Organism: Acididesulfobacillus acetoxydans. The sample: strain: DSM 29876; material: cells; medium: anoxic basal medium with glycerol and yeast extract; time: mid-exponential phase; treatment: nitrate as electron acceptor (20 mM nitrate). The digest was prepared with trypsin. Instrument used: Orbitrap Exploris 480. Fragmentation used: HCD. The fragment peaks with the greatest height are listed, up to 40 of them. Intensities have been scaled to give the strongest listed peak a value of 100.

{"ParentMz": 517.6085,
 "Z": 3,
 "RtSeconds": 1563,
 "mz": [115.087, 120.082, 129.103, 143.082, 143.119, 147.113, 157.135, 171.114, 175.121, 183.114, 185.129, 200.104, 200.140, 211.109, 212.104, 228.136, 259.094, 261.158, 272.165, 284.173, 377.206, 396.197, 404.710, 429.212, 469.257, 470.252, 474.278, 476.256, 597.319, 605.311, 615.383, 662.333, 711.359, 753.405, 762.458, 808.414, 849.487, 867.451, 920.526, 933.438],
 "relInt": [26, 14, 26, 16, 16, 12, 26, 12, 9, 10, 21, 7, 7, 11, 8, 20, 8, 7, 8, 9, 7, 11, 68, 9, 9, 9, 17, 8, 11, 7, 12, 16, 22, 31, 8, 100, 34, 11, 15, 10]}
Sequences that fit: {"AAGLEELNPSVWHK": "99%"}
Mods: none
Formula: C70H107N19O21
Precursor error: +9.5 ppm
Matched intensity: 22%
Organism: Acididesulfobacillus acetoxydans
Precursor neutral mass: 1549.804 Da
Order not fixed by the main ion series: L4-L7, P9-V11
Peak labels: y1 (147.11), y2 (284.17), y3 (470.25), y6 (753.41), y6(2+) (377.21), y7 (867.45), b2 (143.08), b3 (200.10), y1-18 (129.10), a2 (115.09)
Likely co-fragmented peptide: LASFLQINK (2+), giving b2 (185.13), y2 (261.16), y5 (615.38), y6 (762.46), y7 (849.49), y8 (920.53)